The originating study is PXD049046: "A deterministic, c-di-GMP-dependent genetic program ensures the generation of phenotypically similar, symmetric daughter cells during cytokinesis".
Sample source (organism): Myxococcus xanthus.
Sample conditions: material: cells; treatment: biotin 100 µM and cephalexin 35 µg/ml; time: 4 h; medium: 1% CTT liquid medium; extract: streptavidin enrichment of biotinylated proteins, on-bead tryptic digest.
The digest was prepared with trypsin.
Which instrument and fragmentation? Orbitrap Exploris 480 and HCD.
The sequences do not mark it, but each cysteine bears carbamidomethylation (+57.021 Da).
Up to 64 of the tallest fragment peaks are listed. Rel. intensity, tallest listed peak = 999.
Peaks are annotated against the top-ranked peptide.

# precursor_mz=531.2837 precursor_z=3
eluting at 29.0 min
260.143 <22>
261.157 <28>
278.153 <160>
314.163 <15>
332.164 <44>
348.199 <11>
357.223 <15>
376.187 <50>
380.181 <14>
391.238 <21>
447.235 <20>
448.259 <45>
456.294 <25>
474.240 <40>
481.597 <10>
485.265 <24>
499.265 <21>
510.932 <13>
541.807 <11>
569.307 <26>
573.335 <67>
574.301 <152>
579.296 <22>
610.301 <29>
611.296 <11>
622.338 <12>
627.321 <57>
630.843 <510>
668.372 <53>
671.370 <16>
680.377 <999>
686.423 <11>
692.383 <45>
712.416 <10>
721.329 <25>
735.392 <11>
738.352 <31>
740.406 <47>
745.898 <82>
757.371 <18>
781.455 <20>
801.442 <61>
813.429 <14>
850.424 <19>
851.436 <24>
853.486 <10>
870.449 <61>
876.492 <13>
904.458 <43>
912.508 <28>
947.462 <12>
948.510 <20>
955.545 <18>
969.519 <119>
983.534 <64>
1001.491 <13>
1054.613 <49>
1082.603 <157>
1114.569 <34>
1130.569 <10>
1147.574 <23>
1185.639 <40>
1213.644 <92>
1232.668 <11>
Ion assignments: 260.143 (y2-H2O+), 278.153 (y2+), 332.164 (b3+), 357.223 (int(ISR)), 391.238 (y3+), 448.259 (y4+), 456.294 (int(VISR)), 574.301 (y10++), 579.296 (y5+), 630.843 (y11++), 671.370 (y12-H2O++), 680.377 (y12++), 692.383 (y6+), 745.898 (y13++), 904.458 (y8+), 1130.569 (y10-NH3+)
Candidates, best first:
  TMVISRPDLMGLMK | 0.99
Calculated mass: 1590.8296 Da
Precursor error: -0.2 ppm
Matched intensity: 59%
Backbone bonds with an ion: 10 of 13
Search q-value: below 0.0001
Precursor neutral mass: 1590.829 Da
Likely co-fragmented peptide: QRVDQLLQYWGGK, 3+, precursor 530.95. Ions: 261.157 (y3+), 447.235 (y4+), 499.265 (b4+), 610.301 (y5+), 627.321 (b5+), 738.352 (y6+), 740.406 (b6+), 851.436 (y7+), 853.486 (b7+)